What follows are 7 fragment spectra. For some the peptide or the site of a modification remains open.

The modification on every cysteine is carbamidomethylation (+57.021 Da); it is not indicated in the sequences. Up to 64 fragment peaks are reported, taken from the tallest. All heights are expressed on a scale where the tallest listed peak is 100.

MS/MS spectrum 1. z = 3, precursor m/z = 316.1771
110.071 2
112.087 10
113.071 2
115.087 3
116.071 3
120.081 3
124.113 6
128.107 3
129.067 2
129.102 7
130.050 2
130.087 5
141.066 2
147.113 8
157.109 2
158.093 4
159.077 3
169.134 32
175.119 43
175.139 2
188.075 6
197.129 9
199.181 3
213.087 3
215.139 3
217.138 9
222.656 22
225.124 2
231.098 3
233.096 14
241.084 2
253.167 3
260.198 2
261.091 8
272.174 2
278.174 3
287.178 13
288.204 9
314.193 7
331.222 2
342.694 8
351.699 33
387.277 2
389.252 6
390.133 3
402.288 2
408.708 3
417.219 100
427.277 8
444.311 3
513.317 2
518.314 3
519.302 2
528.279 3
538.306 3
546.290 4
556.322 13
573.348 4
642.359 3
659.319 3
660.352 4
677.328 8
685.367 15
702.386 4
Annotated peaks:
112.09: immonium R-17
157.11: y1-18
158.09: y1-17
175.12: y1
217.14: a2
222.66: y3(2+)
233.10: int. ME-28
261.09: int. ME
278.17: y4-18(2+)
287.18: y4(2+)
314.19: y2-17
331.22: y2
342.69: y5-18(2+)
351.70: y5(2+)
390.13: int. MEE
408.71: y6-17(2+)
417.22: y6(2+)
427.28: y3-17
528.28: int. EELR
556.32: y4-17
573.35: y4
685.37: y5-17
702.39: y5
Assignment: LMEELRR - probable
Precursor error: +3.0 ppm

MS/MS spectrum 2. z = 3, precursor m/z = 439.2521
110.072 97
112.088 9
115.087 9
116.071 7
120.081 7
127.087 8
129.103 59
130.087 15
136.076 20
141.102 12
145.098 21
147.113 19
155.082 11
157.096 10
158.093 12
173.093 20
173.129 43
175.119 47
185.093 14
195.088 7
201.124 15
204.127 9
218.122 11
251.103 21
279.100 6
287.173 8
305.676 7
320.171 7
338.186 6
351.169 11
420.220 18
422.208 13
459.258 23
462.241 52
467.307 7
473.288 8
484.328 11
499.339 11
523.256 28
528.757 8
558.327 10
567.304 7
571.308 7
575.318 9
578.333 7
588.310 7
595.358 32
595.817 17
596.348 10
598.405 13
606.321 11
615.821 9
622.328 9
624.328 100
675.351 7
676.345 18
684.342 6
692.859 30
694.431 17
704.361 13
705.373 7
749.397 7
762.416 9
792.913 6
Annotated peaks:
129.10: y1-18
130.09: y1-17
147.11: y1
287.17: y3-64
351.17: y3
422.21: y4
459.26: y5-64
523.26: y5
558.33: y6-64
578.33: b6-17
595.36: b6
622.33: y6
694.43: b7
704.36: y7-17
Assignment: KPIAGQVVTAM[Oxidation]GK - probable
Precursor error: +1.1 ppm
Protein match: Paxillin (PXN, P49023)
Position in protein: 363-375

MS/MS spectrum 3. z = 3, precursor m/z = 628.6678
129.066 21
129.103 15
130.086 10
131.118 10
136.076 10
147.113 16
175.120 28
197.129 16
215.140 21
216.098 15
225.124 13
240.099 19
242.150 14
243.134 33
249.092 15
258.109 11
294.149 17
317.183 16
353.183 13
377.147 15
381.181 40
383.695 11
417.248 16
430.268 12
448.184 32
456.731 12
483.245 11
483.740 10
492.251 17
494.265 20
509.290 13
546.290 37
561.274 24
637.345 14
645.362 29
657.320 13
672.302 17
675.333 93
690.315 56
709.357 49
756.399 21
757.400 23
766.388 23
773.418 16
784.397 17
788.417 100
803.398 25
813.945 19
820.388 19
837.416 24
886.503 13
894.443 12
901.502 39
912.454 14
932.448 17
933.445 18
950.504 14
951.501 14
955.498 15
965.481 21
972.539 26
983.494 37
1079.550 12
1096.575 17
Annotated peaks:
175.12: y1
215.14: int. LE-28
225.12: int. LE-18
240.10: b2-18
242.15: int. QL
243.13: int. LE
258.11: b2
353.18: b3-18
383.70: b6-18(2+)
417.25: y3
456.73: b7(2+)
483.25: b8-18(2+)
483.74: b8-17(2+)
492.25: b8(2+)
546.29: y4
637.35: b5-18
657.32: y5-18
675.33: y5
756.40: a6
757.40: y12(2+)
766.39: b6-18
784.40: b6
788.42: y6
813.95: y13(2+)
894.44: b7-18
901.50: y7
912.45: b7
955.50: a8
965.48: b8-18
972.54: y8
983.49: b8
1079.55: b9-17
1096.58: b9
Assignment: EQLRQEQALLEEIER - secure
Precursor error: +3.6 ppm
Protein match: Plectin (PLEC, Q15149)
Position in protein: 1383-1397

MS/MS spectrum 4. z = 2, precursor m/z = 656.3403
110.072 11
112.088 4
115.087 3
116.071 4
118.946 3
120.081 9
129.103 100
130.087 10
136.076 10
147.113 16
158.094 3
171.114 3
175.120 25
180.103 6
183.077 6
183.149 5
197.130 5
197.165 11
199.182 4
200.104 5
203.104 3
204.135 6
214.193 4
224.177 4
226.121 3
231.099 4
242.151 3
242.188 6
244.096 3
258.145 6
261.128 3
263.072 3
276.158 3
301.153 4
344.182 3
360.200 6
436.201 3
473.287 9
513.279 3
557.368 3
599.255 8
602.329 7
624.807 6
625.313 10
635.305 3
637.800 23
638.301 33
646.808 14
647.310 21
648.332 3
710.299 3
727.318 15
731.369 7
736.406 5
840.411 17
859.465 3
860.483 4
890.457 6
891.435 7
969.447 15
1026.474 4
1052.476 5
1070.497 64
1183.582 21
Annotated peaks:
112.09: immonium R-17
136.08: immonium Y
158.09: y1-17
175.12: y1
214.19: a2
224.18: b2-18
242.19: b2
344.18: int. ITE
436.20: y3
599.26: y4
710.30: y5-17
727.32: y5
840.41: y6
859.47: b7-17
969.45: y7
1052.48: y8-18
1070.50: y8
1183.58: y9
Assignment: KITEIQYTCR - secure
Precursor error: +0.6 ppm
Protein match: Isoform 3 of Dystonin (DST, Q03001-3)
Position in protein: 1322-1331

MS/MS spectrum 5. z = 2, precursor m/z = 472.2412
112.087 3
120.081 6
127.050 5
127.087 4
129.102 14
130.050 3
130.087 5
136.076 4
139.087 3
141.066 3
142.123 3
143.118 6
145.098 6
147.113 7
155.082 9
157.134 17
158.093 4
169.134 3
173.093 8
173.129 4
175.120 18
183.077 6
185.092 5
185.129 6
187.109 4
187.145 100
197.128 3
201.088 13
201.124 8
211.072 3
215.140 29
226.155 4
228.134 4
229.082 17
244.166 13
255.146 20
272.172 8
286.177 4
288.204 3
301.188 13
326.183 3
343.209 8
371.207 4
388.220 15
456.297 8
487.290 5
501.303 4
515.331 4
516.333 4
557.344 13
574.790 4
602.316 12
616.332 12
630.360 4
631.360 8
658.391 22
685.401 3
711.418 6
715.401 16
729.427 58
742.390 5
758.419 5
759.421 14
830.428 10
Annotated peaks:
112.09: immonium R-17
158.09: y1-17
175.12: y1
183.08: b2-17
255.15: y2-17
272.17: y2
326.18: y3-17
343.21: y3
456.30: y4
616.33: y5
Assignment: QAQCLAPR - probable
Precursor error: -2.8 ppm
Protein match: Isoform 2 of Single-strand DNA endonuclease ASTE1 (ASTE1, Q2TB18-2)
Position in protein: 513-520

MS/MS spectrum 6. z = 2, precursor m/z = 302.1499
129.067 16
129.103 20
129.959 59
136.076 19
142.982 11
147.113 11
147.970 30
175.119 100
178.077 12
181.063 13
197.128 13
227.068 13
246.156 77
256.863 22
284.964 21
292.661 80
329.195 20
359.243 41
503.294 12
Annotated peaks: no assignments
Assignment: no peptide assigned

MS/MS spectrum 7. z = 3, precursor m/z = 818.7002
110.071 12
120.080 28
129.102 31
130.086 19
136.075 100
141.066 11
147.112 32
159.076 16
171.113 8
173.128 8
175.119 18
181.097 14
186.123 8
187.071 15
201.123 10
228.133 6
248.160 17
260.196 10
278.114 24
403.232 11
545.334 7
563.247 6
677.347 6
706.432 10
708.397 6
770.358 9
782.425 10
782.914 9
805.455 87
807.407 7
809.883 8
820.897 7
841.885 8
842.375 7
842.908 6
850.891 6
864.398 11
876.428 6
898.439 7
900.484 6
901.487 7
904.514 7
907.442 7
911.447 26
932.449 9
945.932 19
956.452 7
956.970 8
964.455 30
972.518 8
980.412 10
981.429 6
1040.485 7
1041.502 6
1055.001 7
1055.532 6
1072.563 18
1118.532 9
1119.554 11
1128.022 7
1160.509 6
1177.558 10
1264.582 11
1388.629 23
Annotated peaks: no assignments
Assignment: not identified

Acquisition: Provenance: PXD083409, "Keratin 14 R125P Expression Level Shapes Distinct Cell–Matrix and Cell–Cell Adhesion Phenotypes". Taxonomy: Homo sapiens. Recorded for this sample: material: integrin adhesion complexes from keratinocytes; time: 72 h culture; extract: DTBP-crosslinked integrin adhesion complex isolation, in-gel trypsin digestion. The protease used was trypsin. Which instrument? Q Exactive HF.